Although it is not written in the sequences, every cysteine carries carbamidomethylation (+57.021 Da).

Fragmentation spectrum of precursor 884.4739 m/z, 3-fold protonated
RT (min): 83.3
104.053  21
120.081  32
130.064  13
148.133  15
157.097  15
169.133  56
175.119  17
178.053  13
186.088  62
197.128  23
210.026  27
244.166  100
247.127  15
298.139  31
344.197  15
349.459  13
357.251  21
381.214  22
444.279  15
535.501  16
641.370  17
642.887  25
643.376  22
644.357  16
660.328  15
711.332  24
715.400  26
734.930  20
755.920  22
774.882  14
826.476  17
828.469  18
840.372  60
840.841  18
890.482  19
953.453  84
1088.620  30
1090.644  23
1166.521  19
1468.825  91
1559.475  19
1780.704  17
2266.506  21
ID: NADPAELELMVPSPVFILAAESLPK (99%)
Modified residues: none
Elemental formula: C121H195N27O37S
Explained intensity: 70%
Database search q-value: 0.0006
Protein's organism: Felis catus
Measured neutral mass: 2650.400 Da
Fragment matches: 104.053 [M immonium], 120.081 [F immonium], 169.133 [int(VP-CO)], 186.088 [b2], 197.128 [int(VP)], 244.166 [y2], 298.139 [int(PAE)], 344.197 [int(PVF)], 357.251 [y3], 381.214 [int(VPSP)], 444.279 [y4], 641.370 [int(PSPVFI)], 642.887 [y12^2+], 644.357 [y6], 711.332 [b7], 715.400 [y7], 734.930 [y14^2+], 828.469 [y8], 840.372 [b8], 953.453 [b9], 1088.620 [y10], 1166.521 [b11-NH3], 1468.825 [y14]

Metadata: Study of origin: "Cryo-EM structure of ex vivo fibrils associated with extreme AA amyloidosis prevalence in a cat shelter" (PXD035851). The sample was taken from Felis catus. The sample: strain: domestic short hair; material: kidney; health: AA amyloidosis with renal failure; setting: animal shelter. Proteolytic enzyme: trypsin. The measurements used Q Exactive as the mass spectrometer and HCD for fragmentation.